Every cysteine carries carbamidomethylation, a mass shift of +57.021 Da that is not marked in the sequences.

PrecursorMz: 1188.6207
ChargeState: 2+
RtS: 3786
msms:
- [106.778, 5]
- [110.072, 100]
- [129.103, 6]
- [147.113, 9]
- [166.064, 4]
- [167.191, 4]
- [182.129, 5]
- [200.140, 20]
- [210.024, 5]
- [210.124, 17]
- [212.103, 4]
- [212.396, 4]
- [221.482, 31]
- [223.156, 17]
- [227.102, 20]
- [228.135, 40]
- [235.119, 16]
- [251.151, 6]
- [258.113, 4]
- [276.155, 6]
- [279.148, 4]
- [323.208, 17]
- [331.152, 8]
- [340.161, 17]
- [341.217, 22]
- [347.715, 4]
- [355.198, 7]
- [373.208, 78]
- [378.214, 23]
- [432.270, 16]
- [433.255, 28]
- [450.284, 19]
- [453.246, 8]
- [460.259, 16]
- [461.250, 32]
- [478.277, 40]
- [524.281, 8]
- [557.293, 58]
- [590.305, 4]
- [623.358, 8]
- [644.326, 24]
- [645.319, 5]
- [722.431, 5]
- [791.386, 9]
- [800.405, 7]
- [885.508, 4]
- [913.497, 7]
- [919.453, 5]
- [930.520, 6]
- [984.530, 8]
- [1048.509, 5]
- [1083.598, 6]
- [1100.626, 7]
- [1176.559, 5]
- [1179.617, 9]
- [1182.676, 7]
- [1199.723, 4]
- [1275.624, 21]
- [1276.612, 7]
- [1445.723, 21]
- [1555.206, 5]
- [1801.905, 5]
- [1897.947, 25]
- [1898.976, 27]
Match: QVIHPNQIAVVQEQFSPSPEK as its M+1 isotope (0.90)
Modifications: none; Theoretical neutral mass: 2374.2281 Da; Explained intensity: 78%; Protein match: Citramalyl-CoA lyase, mitochondrial (CLYBL, Q8N0X4); Position in protein: 270-290; Taxon: Homo sapiens
Peak identities: 110.072 [immonium H], 129.103 [y1-H2O], 147.113 [y1], 200.140 [a2], 210.124 [b2-H2O], 212.103 [internal PN], 223.156 [internal IH-CO], 227.102 [internal PE], 228.135 [b2], 235.119 [internal HP], 251.151 [internal IH], 276.155 [y2], 323.208 [b3-H2O], 340.161 [internal PNQ], 341.217 [b3], 355.198 [y3-H2O], 373.208 [y3], 450.284 [a4], 453.246 [internal PNQI], 461.250 [b4-NH3], 478.277 [b4], 524.281 [internal PNQIA], 557.293 [y5], 644.326 [y6], 791.386 [y7], 800.405 [b7-NH3], 913.497 [b8-NH3], 919.453 [y8], 930.520 [b8], 984.530 [b9-NH3], 1083.598 [b10-NH3], 1100.626 [b10], 1176.559 [y10], 1179.617 [prec-NH3(2+)], 1182.676 [b11-NH3], 1275.624 [y11], 1445.723 [y13], 1801.905 [b16-NH3], 1897.947 [y17], 1898.976 [b17-NH3]

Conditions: Sample source (organism): Homo sapiens. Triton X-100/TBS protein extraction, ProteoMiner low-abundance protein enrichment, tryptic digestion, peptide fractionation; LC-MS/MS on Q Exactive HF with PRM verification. Experimental condition: material: colon tissue; method: LC-MS/MS, Q Exactive HF. The protease used was trypsin. Acquired with HCD fragmentation.